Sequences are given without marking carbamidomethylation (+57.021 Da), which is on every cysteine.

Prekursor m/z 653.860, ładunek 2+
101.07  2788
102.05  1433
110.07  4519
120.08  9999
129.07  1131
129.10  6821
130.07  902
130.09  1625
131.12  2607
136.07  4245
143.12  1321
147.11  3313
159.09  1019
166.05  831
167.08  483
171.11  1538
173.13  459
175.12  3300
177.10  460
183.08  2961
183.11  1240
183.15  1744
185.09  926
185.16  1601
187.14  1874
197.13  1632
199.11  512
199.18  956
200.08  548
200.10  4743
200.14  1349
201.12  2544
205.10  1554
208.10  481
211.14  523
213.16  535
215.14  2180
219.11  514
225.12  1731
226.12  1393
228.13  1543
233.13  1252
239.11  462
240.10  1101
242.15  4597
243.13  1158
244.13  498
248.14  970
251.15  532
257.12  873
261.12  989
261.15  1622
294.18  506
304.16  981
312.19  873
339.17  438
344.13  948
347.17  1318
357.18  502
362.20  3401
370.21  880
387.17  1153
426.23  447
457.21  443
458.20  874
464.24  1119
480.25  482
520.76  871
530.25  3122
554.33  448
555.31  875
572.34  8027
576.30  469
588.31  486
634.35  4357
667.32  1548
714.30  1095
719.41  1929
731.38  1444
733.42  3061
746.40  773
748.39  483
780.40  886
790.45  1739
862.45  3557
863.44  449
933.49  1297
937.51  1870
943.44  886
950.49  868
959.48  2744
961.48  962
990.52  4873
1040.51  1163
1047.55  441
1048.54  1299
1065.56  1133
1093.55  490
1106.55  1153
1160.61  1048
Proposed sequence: IQQFAFPITNK
Assignment confidence: 0.99
Could also be: -
Mods: none | Backbone bonds with an ion: 8 of 10 | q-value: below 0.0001 | Organism: Mytilus edulis
Fragment assignments: 101.07: Q immonium, 120.08: F immonium, 129.10: y1-H2O+, 130.09: y1-NH3+, 147.11: y1+, 225.12: b2-NH3+, 242.15: b2+, 244.13: y2-NH3+, 261.15: y2+, 294.18: internal PIT-H2O, 312.19: internal PIT, 347.17: internal QFA, 362.20: y3+, 370.21: b3+, 426.23: internal PITN, 554.33: y5-H2O+, 555.31: y5-NH3+, 572.34: y5+, 588.31: b5+, 719.41: y6+, 790.45: y7+, 937.51: y8+, 1047.55: y9-H2O+, 1048.54: y9-NH3+, 1065.56: y9+, 1160.61: b10+

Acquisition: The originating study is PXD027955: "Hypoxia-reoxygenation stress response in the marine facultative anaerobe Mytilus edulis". Taxon: Mytilus edulis. Conditions of this sample: material: digestive gland mitochondria; extract: phosphoprotein enrichment; treatment: hypoxia-reoxygenation (10 min anoxia, 15 min reoxygenation). Cleavage enzyme: trypsin. Measured on Q Exactive.